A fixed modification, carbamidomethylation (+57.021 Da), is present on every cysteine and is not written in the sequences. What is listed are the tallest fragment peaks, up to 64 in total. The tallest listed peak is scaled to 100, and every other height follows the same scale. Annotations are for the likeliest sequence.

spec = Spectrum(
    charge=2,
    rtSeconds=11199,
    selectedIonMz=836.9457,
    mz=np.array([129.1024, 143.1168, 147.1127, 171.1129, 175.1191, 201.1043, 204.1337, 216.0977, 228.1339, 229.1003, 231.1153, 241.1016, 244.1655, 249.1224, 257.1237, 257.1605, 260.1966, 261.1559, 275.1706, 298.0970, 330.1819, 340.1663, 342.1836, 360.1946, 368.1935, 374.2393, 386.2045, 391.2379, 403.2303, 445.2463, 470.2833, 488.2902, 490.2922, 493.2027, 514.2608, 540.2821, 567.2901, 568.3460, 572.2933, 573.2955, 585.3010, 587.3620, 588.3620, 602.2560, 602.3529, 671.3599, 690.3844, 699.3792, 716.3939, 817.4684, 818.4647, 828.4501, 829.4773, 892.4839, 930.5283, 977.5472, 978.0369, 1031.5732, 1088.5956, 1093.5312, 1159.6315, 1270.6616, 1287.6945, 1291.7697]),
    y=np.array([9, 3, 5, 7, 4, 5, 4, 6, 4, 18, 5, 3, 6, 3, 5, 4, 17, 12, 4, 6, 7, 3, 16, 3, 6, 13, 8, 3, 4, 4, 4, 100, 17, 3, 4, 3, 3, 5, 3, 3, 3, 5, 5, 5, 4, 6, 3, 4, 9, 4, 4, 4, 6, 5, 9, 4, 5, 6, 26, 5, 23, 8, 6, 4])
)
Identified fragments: 147.1127 [y1 +K]; 204.1337 [y2 +G]; 261.1559 [y3 +G]; 374.2393 [y4 +L]; 602.3529 [y6 +LD]; 716.3939 [y7 +N]; 829.4773 [y8 +L]; 930.5283 [y9 +T]; 1031.5732 [y10 +T]; 1088.5956 [y11 +G]; 1159.6315 [y12 +A]; 1287.6945 [y13 +Q]; 171.1129 [b2 +LG]; 386.2045 [b4 +SQ]; 514.2608 [b5 +Q]; 585.3010 [b6 +A]; 129.1024 [y1-H2O]; 1270.6616 [y13-NH3]; 368.1935 [b4-H2O]; 567.2901 [b6-H2O]; 143.1168 [a2]; 228.1339 [internal LGG]; 257.1237 [internal QAG]
Best hit: LGSQQAGTTLNLDLGGK (firm)
Formula: C70H121N21O26; Monoisotopic mass: 1671.8792 Da; Precursor error: -1.4 ppm; Bonds covered: 13 of 16; Protein match: Integrin alpha-IIb (ITGA2B, P08514); Position in protein: 555-571; Species: Homo sapiens; Neutral mass: 1671.877 Da; Order not shown by the fragments: L1-G2, S3-Q4, L12-D13

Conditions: The sample under study is from Homo sapiens. Sample conditions: material: peripheral blood mononuclear cell nuclear extract; treatment: none (nuclear proteome); extract: nuclear extract, FASP digest; method: label-free, SAX fractionation; fraction: SAX pH 11. How were the ions fragmented? By HCD.